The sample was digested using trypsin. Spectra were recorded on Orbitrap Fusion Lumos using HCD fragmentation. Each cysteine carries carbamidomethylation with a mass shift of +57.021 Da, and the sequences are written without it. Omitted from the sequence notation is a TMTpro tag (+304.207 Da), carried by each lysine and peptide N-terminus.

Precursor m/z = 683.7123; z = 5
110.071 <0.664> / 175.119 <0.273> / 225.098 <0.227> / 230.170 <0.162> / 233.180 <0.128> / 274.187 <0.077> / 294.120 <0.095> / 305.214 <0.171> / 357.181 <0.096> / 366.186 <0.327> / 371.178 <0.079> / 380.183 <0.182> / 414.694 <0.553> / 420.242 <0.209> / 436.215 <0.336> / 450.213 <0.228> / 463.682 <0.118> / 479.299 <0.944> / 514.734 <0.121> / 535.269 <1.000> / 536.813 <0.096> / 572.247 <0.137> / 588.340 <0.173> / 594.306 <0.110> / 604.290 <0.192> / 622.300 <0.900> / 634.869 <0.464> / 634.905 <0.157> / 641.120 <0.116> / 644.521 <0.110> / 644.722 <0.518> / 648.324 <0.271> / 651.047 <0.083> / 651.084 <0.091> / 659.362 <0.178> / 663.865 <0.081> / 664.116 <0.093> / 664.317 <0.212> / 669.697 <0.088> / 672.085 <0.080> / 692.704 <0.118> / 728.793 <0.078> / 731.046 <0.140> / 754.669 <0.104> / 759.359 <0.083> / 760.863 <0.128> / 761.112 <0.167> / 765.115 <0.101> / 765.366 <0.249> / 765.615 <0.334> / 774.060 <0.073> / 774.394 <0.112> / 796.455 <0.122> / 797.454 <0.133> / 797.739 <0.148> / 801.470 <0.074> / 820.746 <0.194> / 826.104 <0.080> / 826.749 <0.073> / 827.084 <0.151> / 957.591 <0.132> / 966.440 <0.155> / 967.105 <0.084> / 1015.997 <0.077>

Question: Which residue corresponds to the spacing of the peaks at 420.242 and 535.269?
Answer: The gap is 115.027, which matches aspartate (D), residue mass 115.027.

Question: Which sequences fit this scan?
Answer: DDSHS[Phospho]AEDS[Phospho]EDEKEDHKNVR (prob. 0.98)

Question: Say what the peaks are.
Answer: 110.071 imm. H, 175.119 y1, 225.098 internal SH, 274.187 y2, 305.214 intact tag, 371.178 b4-H2O^2+, 380.183 b4^2+, 414.694 b5-H3PO4^2+, 420.242 b1, 450.213 b6-H3PO4^2+, 463.682 b5^2+, 479.299 y5^2+, 514.734 b7-H3PO4^2+, 535.269 b2, 536.813 y6^2+, 572.247 b8-H3PO4^2+, 588.340 y9^3+, 594.306 a3, 604.290 b3-H2O, 622.300 b3, 664.116 precursor-H3PO4^5+, 664.317 precursor-H3PO4^5+ isotope, 669.697 y11^3+, 759.359 b4, 957.591 y5

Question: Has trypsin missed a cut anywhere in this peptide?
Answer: Number missed: 2, directly after K13 and K17.